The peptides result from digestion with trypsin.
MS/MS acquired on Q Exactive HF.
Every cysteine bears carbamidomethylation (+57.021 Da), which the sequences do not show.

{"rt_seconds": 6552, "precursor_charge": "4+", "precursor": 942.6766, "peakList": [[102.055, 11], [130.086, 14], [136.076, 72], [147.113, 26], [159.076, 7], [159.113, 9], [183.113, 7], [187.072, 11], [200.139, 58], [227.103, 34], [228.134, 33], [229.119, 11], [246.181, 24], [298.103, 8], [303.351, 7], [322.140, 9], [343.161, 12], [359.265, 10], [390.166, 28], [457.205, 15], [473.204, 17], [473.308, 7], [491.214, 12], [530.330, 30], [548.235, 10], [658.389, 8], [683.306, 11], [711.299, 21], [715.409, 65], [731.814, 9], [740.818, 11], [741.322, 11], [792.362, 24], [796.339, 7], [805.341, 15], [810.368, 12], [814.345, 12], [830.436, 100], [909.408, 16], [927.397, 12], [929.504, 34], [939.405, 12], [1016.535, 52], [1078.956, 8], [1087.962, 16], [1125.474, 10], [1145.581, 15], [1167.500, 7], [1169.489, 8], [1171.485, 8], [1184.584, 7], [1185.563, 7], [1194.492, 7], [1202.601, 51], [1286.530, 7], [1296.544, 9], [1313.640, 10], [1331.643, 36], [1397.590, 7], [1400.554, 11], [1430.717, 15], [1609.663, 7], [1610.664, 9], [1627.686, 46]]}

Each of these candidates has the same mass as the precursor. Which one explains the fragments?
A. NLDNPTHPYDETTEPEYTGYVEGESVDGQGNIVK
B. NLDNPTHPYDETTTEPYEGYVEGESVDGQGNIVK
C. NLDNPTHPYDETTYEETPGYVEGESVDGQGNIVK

Option A. b and y ions matched in the spectrum: 26 for A, 23 for B and 23 for C.

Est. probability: 99%
Annotation:
mz,ion
147.113,y(1)
246.181,y(2)
359.265,y(3)
473.308,y(4)
530.330,y(5)
658.389,y(6)
715.409,y(7)
830.436,y(8)
929.504,y(9)
1016.535,y(10)
1145.581,y(11)
1202.601,y(12)
1331.643,y(13)
1430.717,y(14)
228.134,b(2)
343.161,b(3)
457.205,b(4)
792.362,b(7)
1167.500,b(10)
1296.544,b(11)
1397.590,b(12)
1627.686,b(14)
814.345,b(14)++
927.397,b(16)++
1087.962,b(19)++
1169.489,b(20)++
130.086,y(1)-NH3
1184.584,y(12)-H2O
1313.640,y(13)-H2O
740.818,b(13)-H2O++
1609.663,b(14)-H2O
1610.664,b(14)-NH3
805.341,b(14)-H2O++
1078.956,b(19)-H2O++
200.139,a(2)
159.076,int(TG)
187.072,int(EG)
227.103,int(EP)
229.119,int(LD)
322.140,int(YTG)
390.166,int(PEY)
491.214,int(PEYT)
548.235,int(PEYTG)
711.299,int(PEYTGY)
102.055,imm. E
136.076,imm. Y
741.322,b(13)-H2O++ 13C